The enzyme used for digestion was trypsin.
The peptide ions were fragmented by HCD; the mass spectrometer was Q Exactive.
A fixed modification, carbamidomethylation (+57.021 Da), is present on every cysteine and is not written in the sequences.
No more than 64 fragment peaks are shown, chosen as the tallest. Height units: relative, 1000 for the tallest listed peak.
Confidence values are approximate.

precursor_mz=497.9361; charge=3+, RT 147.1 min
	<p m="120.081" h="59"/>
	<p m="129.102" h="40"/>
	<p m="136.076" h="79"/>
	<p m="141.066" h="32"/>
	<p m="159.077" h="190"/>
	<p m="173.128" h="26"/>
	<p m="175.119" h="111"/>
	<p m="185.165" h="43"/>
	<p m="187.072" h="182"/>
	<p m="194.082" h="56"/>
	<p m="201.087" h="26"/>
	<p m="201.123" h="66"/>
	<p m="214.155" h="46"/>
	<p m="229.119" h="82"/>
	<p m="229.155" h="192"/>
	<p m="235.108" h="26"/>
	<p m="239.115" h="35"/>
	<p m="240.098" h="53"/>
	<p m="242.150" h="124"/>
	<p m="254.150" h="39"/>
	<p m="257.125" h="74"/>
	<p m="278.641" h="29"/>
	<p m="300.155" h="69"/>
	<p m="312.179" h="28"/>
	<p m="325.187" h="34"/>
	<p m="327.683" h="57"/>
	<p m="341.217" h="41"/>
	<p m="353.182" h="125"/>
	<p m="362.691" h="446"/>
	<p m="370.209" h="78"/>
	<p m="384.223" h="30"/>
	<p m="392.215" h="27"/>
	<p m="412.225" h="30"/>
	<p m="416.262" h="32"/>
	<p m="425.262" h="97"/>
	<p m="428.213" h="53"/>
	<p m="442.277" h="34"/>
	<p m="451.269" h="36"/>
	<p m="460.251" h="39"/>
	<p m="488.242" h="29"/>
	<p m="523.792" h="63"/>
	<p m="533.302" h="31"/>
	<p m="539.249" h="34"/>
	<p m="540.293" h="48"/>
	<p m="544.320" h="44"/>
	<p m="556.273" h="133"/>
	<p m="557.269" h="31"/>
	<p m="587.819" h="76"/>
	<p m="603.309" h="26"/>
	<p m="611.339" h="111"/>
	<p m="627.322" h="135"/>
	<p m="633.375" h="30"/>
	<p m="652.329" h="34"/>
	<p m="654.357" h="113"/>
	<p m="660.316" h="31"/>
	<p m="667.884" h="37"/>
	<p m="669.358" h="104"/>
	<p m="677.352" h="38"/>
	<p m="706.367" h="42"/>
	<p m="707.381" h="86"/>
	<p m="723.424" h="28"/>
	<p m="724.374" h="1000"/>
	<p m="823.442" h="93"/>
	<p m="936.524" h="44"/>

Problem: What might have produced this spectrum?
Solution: DALQQLVPSDLHR
ID confidence: confident

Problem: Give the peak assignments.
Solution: 159.077: a2, 175.119: y1, 187.072: b2, 201.123: int DL-CO, 214.155: int LQ-CO, 229.119: int DL, 242.150: int LQ, 257.125: int QQ, 300.155: b3, 312.179: y2, 341.217: int QLV, 362.691: y6²⁺, 370.209: int LQQ, 412.225: y7²⁺, 425.262: y3, 428.213: b4, 460.251: y8-NH3²⁺, 523.792: y9-H2O²⁺, 539.249: b5-NH3, 540.293: y4, 556.273: b5, 587.819: y10-H2O²⁺, 627.322: y5, 652.329: b6-NH3, 669.358: b6, 706.367: y6-H2O, 724.374: y6, 823.442: y7, 936.524: y8

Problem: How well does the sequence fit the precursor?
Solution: A theoretical m/z of 497.9353 puts the error at +1.6 ppm.

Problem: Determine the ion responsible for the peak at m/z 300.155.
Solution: The peak at m/z 300.155 is b3: the first 3 residues (DAL), charge 1+.

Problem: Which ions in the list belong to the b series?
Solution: b2, b3, b4, b5 and b6.

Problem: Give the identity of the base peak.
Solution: Ion: y6. m/z: 724.374. Corresponds to the last 6 residues (PSDLHR), charge 1+.